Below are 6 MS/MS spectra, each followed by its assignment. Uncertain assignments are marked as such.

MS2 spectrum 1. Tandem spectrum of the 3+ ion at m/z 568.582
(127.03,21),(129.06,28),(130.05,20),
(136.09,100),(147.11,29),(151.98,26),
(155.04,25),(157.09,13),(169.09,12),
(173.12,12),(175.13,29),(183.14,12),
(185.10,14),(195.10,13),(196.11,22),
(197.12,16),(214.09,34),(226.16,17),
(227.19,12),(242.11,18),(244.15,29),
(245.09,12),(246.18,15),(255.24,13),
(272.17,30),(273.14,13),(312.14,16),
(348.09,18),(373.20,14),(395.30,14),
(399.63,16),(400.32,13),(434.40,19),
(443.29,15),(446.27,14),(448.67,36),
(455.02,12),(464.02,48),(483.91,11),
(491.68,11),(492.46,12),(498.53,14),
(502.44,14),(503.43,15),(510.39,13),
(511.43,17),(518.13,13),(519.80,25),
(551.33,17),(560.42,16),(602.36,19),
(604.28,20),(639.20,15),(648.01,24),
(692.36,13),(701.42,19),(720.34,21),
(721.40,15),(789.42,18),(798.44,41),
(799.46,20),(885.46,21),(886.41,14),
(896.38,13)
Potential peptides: {"SS(+79.97)GGTPLHS(+79.97)PLHTPR": "55%", "S(+79.97)SGGTPLHS(+79.97)PLHTPR": "30%", "SSGGT(+79.97)PLHS(+79.97)PLHTPR": "10%"}
Too few site-determining ions to place the modification firmly.
Interpreted peaks, taking the likeliest candidate:
(127.03,21) ?,(129.06,28) ?,(130.05,20) ?,
(136.09,100) ?,(147.11,29) ?,(151.98,26) ?,
(155.04,25) ?,(157.09,13) b(2)-H3PO4 or y(1)-H2O,(169.09,12) ?,
(173.12,12) ?,(175.13,29) y(1),(183.14,12) ?,
(185.10,14) ?,(195.10,13) ?,(196.11,22) ?,
(197.12,16) ?,(214.09,34) b(3)-H3PO4,(226.16,17) ?,
(227.19,12) ?,(242.11,18) ?,(244.15,29) ?,
(245.09,12) ?,(246.18,15) ?,(255.24,13) ?,
(272.17,30) y(2),(273.14,13) ?,(312.14,16) b(3),
(348.09,18) ?,(373.20,14) y(3),(395.30,14) ?,
(399.63,16) ?,(400.32,13) ?,(434.40,19) ?,
(443.29,15) ?,(446.27,14) ?,(448.67,36) ?,
(455.02,12) ?,(464.02,48) y(8)-H3PO4++,(483.91,11) ?,
(491.68,11) ?,(492.46,12) ?,(498.53,14) ?,
(502.44,14) ?,(503.43,15) ?,(510.39,13) y(4),
(511.43,17) ?,(518.13,13) ?,(519.80,25) ?,
(551.33,17) ?,(560.42,16) ?,(602.36,19) ?,
(604.28,20) ?,(639.20,15) ?,(648.01,24) ?,
(692.36,13) ?,(701.42,19) ?,(720.34,21) y(6),
(721.40,15) ?,(789.42,18) ?,(798.44,41) ?,
(799.46,20) ?,(885.46,21) ?,(886.41,14) ?,
(896.38,13) ?

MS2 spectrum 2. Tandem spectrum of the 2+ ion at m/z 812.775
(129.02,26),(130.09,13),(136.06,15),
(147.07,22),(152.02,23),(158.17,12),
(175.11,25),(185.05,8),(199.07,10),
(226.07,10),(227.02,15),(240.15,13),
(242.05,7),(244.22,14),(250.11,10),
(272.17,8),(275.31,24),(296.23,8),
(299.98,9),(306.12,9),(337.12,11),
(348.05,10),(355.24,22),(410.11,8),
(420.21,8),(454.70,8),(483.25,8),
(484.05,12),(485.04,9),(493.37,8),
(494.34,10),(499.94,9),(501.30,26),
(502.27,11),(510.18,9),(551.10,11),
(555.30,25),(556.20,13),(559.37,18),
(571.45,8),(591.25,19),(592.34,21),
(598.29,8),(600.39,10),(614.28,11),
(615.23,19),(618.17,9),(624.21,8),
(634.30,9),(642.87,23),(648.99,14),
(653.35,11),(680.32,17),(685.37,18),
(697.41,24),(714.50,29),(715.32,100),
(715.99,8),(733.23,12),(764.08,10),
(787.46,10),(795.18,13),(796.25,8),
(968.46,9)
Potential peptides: {"GS(+79.97)DS(+79.97)DSEGDNPEKK": "35%", "GSDS(+79.97)DS(+79.97)EGDNPEKK": "30%", "GS(+79.97)DSDS(+79.97)EGDNPEKK": "30%"}
Too few site-determining ions to place the modification firmly.
Interpreted peaks, taking the likeliest candidate:
(129.02,26) y(1)-H2O,(130.09,13) ?,(136.06,15) ?,
(147.07,22) y(1),(152.02,23) ?,(158.17,12) ?,
(175.11,25) ?,(185.05,8) ?,(199.07,10) ?,
(226.07,10) ?,(227.02,15) ?,(240.15,13) ?,
(242.05,7) b(3)-H3PO4,(244.22,14) ?,(250.11,10) ?,
(272.17,8) ?,(275.31,24) y(2),(296.23,8) ?,
(299.98,9) ?,(306.12,9) ?,(337.12,11) ?,
(348.05,10) ?,(355.24,22) ?,(410.11,8) ?,
(420.21,8) ?,(454.70,8) ?,(483.25,8) y(4)-H2O,
(484.05,12) ?,(485.04,9) ?,(493.37,8) y(9)-H2O++,
(494.34,10) ?,(499.94,9) ?,(501.30,26) y(4),
(502.27,11) y(4) M+1,(510.18,9) ?,(551.10,11) ?,
(555.30,25) ?,(556.20,13) ?,(559.37,18) ?,
(571.45,8) ?,(591.25,19) ?,(592.34,21) ?,
(598.29,8) y(5)-NH3,(600.39,10) ?,(614.28,11) ?,
(615.23,19) y(5),(618.17,9) ?,(624.21,8) ?,
(634.30,9) ?,(642.87,23) ?,(648.99,14) ?,
(653.35,11) ?,(680.32,17) ?,(685.37,18) ?,
(697.41,24) ?,(714.50,29) ?,(715.32,100) ?,
(715.99,8) ?,(733.23,12) ?,(764.08,10) ?,
(787.46,10) y(7),(795.18,13) ?,(796.25,8) ?,
(968.46,9) ?

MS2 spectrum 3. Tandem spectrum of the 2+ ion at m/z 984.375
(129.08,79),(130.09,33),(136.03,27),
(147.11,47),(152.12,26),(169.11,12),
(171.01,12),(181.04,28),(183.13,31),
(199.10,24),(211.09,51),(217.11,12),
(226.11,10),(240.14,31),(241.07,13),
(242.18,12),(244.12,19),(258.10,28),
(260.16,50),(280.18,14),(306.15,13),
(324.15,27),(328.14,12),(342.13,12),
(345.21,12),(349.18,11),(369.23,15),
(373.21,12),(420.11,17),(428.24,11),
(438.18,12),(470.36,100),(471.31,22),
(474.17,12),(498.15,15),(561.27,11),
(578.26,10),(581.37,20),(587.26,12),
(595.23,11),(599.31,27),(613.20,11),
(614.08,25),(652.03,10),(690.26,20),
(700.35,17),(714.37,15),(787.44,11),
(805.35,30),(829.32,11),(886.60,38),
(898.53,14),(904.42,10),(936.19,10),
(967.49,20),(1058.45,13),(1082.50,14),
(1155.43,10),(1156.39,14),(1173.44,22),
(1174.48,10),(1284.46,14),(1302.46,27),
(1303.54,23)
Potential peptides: unidentified

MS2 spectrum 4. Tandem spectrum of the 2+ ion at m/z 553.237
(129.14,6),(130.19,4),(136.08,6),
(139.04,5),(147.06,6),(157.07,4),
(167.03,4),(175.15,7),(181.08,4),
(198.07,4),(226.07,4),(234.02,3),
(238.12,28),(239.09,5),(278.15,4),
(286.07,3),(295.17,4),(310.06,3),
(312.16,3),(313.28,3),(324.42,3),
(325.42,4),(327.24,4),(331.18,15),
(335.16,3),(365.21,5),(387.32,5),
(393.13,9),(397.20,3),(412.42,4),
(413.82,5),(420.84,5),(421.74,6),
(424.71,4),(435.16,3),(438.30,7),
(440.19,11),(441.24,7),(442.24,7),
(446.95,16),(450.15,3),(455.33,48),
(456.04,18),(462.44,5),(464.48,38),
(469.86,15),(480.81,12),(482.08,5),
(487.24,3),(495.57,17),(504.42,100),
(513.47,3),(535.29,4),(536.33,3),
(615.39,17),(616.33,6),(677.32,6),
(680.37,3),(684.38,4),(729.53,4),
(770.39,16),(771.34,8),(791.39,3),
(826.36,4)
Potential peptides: {"S(+79.97)PASSHQPSK": "99%"}
Formula: C42H69N14O19P
Cleavages seen: 5 of 9
Interpreted peaks:
(129.14,6) y(1)-H2O,(130.19,4) ?,(136.08,6) ?,
(139.04,5) ?,(147.06,6) y(1),(157.07,4) ?,
(167.03,4) b(2)-H3PO4,(175.15,7) ?,(181.08,4) ?,
(198.07,4) ?,(226.07,4) ?,(234.02,3) y(2),
(238.12,28) b(3)-H3PO4,(239.09,5) ?,(278.15,4) ?,
(286.07,3) ?,(295.17,4) ?,(310.06,3) ?,
(312.16,3) ?,(313.28,3) ?,(324.42,3) ?,
(325.42,4) ?,(327.24,4) ?,(331.18,15) y(3),
(335.16,3) ?,(365.21,5) ?,(387.32,5) ?,
(393.13,9) ?,(397.20,3) ?,(412.42,4) ?,
(413.82,5) ?,(420.84,5) ?,(421.74,6) ?,
(424.71,4) ?,(435.16,3) ?,(438.30,7) ?,
(440.19,11) ?,(441.24,7) ?,(442.24,7) ?,
(446.95,16) ?,(450.15,3) ?,(455.33,48) ?,
(456.04,18) ?,(462.44,5) ?,(464.48,38) ?,
(469.86,15) y(9)++,(480.81,12) ?,(482.08,5) ?,
(487.24,3) ?,(495.57,17) ?,(504.42,100) parent-H3PO4++,
(513.47,3) ?,(535.29,4) ?,(536.33,3) ?,
(615.39,17) ?,(616.33,6) ?,(677.32,6) b(7)-H3PO4,
(680.37,3) ?,(684.38,4) ?,(729.53,4) ?,
(770.39,16) y(7),(771.34,8) y(7) M+1,(791.39,3) ?,
(826.36,4) ?

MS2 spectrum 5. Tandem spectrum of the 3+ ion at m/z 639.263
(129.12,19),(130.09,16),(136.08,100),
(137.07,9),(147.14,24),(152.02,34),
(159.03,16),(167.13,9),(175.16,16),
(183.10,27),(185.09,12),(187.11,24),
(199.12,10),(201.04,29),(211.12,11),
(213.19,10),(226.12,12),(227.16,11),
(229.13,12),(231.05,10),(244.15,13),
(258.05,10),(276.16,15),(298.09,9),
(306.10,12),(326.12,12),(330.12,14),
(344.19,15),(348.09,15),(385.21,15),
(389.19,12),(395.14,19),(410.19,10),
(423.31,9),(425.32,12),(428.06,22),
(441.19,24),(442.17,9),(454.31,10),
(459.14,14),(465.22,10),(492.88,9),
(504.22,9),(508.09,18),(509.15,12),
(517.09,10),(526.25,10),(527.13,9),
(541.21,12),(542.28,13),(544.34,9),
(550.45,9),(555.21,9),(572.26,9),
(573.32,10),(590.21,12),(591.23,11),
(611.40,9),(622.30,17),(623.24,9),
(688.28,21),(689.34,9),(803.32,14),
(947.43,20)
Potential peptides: {"EVDDILGEGSDDS(+79.97)DIEK": "55%", "EVDDILGEGS(+79.97)DDSDIEK": "40%"}
Too few site-determining ions to place the modification firmly.
Interpreted peaks, taking the likeliest candidate:
(129.12,19) y(1)-H2O,(130.09,16) ?,(136.08,100) ?,
(137.07,9) ?,(147.14,24) y(1),(152.02,34) ?,
(159.03,16) ?,(167.13,9) ?,(175.16,16) ?,
(183.10,27) ?,(185.09,12) ?,(187.11,24) ?,
(199.12,10) ?,(201.04,29) a(2),(211.12,11) b(2)-H2O,
(213.19,10) ?,(226.12,12) ?,(227.16,11) ?,
(229.13,12) b(2),(231.05,10) ?,(244.15,13) ?,
(258.05,10) ?,(276.16,15) y(2),(298.09,9) ?,
(306.10,12) ?,(326.12,12) b(3)-H2O,(330.12,14) ?,
(344.19,15) b(3),(348.09,15) ?,(385.21,15) ?,
(389.19,12) y(3),(395.14,19) ?,(410.19,10) ?,
(423.31,9) ?,(425.32,12) ?,(428.06,22) ?,
(441.19,24) b(4)-H2O,(442.17,9) b(4)-H2O M+1,(454.31,10) ?,
(459.14,14) b(4),(465.22,10) ?,(492.88,9) ?,
(504.22,9) y(4),(508.09,18) ?,(509.15,12) ?,
(517.09,10) ?,(526.25,10) ?,(527.13,9) ?,
(541.21,12) ?,(542.28,13) ?,(544.34,9) ?,
(550.45,9) ?,(555.21,9) ?,(572.26,9) b(5),
(573.32,10) y(5)-H3PO4,(590.21,12) ?,(591.23,11) ?,
(611.40,9) ?,(622.30,17) ?,(623.24,9) ?,
(688.28,21) y(6)-H3PO4,(689.34,9) y(6)-H3PO4 M+1,(803.32,14) y(7)-H3PO4,
(947.43,20) y(9)-H3PO4

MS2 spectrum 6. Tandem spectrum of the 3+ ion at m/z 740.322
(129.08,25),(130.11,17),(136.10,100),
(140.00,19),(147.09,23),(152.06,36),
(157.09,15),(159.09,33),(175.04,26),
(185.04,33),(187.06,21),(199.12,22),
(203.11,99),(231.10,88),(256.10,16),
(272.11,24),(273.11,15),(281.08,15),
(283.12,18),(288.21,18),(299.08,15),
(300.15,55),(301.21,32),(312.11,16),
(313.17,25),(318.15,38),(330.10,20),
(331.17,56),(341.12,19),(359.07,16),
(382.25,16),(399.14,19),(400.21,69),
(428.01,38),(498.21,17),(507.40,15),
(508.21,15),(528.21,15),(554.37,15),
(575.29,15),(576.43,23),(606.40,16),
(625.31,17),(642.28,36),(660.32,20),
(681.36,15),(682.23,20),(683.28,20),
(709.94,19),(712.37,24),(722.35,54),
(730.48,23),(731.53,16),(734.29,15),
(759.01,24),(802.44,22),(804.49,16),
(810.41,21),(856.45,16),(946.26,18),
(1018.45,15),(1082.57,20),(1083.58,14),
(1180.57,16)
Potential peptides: {"TESVTSGPLS(+79.97)PEGSPSKS(+79.97)PSK": "90%"}
Formula: C86H145N23O41P2
Cleavages seen: 7 of 20
Interpreted peaks:
(129.08,25) y(1)-H2O,(130.11,17) ?,(136.10,100) ?,
(140.00,19) ?,(147.09,23) y(1),(152.06,36) ?,
(157.09,15) ?,(159.09,33) ?,(175.04,26) ?,
(185.04,33) ?,(187.06,21) ?,(199.12,22) ?,
(203.11,99) a(2),(231.10,88) b(2),(256.10,16) ?,
(272.11,24) ?,(273.11,15) ?,(281.08,15) ?,
(283.12,18) ?,(288.21,18) ?,(299.08,15) ?,
(300.15,55) b(3)-H2O,(301.21,32) ?,(312.11,16) ?,
(313.17,25) y(3)-H2O,(318.15,38) b(3),(330.10,20) ?,
(331.17,56) y(3),(341.12,19) ?,(359.07,16) ?,
(382.25,16) ?,(399.14,19) b(4)-H2O,(400.21,69) y(4)-H3PO4,
(428.01,38) ?,(498.21,17) y(4),(507.40,15) ?,
(508.21,15) ?,(528.21,15) y(5)-H3PO4,(554.37,15) ?,
(575.29,15) ?,(576.43,23) ?,(606.40,16) ?,
(625.31,17) y(12)-H3PO4++,(642.28,36) ?,(660.32,20) ?,
(681.36,15) ?,(682.23,20) ?,(683.28,20) ?,
(709.94,19) ?,(712.37,24) y(7)-H3PO4,(722.35,54) ?,
(730.48,23) ?,(731.53,16) ?,(734.29,15) parent-H2O+++,
(759.01,24) y(15)-H3PO4++,(802.44,22) y(16)-H3PO4++,(804.49,16) ?,
(810.41,21) y(7),(856.45,16) y(9)-H3PO4,(946.26,18) ?,
(1018.45,15) ?,(1082.57,20) y(11)-H3PO4,(1083.58,14) y(11)-H3PO4 M+1,
(1180.57,16) y(11)

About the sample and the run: The biological material was derived from Mus musculus. Instrument for these spectra: Orbitrap Fusion Lumos. Fragment m/z values are accurate only to about 0.5.